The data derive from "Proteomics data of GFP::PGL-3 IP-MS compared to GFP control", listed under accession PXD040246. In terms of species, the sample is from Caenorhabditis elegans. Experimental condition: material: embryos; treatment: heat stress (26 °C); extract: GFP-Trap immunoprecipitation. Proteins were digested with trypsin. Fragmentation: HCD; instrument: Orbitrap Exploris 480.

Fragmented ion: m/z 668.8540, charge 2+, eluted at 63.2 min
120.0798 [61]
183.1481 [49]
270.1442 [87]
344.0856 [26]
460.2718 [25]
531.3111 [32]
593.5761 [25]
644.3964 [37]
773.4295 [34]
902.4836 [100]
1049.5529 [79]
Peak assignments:
ion	m/z
immonium F	120.08
b3-H2O	270.14
y4	460.27
y5	531.31
y6	644.40
y7	773.43
y8	902.48
y9	1049.55
Best hit: SSLFEELAEIAK, confident
Mods: none | Theoretical neutral mass: 1335.6922 Da | Precursor mass error: +0.9 ppm | Bonds covered: 6 of 11 | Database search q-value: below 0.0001 | Species: Caenorhabditis elegans